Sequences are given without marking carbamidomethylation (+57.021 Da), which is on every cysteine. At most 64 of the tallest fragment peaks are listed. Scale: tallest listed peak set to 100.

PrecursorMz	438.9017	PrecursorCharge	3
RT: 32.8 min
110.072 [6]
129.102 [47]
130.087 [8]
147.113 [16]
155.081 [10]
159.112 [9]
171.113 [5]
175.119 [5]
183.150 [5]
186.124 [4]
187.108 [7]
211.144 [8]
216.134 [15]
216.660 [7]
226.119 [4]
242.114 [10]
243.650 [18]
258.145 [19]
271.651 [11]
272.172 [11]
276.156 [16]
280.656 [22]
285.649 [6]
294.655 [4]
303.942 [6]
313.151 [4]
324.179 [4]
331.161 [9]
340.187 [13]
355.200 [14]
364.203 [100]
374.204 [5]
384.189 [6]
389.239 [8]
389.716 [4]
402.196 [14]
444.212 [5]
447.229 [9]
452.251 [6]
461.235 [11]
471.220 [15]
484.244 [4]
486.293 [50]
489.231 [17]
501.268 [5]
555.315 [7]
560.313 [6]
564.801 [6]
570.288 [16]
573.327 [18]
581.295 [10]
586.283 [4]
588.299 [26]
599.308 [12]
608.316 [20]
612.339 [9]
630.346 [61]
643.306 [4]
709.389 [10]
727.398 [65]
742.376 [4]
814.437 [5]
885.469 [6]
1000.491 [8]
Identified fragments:
147.113,y(1)+
276.156,y(2)+
389.239,y(3)+
486.293,y(4)+
243.650,y(4)++
573.327,y(5)+
630.346,y(6)+
727.398,y(7)+
364.203,y(7)++
814.437,y(8)+
885.469,y(9)+
1000.491,y(10)+
564.801,y(11)++
608.316,y(12)++
187.108,b(2)+
501.268,b(5)+
588.299,b(6)+
294.655,b(6)++
742.376,b(8)+
129.102,y(1)-H2O+
130.087,y(1)-NH3+
258.145,y(2)-H2O+
555.315,y(5)-H2O+
612.339,y(6)-H2O+
709.389,y(7)-H2O+
355.200,y(7)-H2O++
599.308,y(12)-H2O++
484.244,b(5)-NH3+
570.288,b(6)-H2O+
285.649,b(6)-H2O++
159.112,a(2)+
155.081,int PG
183.150,int PL-CO
211.144,int PL
216.134,int SK
242.114,int SPG
313.151,int ASPG
331.161,int SKD
340.187,int PLE
402.196,int SKDA
452.251,int PGSPL
581.295,int PGSPLE
Candidate sequences:
- VSKDASPGSPLEK - 0.99
Modified residues: none
Elemental formula: C56H95N15O21
Calculated monoisotopic mass: 1313.6827 Da
Share of listed intensity explained: 80%
Cleavages seen: 12 of 12
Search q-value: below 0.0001
From protein: Hydroxymethylglutaryl-CoA synthase, mitochondrial (Hmgcs2, P54869)
Residues: 425-437
Species: Mus musculus
Observed mass: 1313.683 Da

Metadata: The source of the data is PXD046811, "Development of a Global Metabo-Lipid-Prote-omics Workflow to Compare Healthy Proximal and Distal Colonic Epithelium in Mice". The origin of the sample is Mus musculus. Sample conditions: genotype: wild type; health: healthy. The peptides result from digestion with trypsin. Fragment spectra were generated by HCD and measured on Q Exactive HF-X.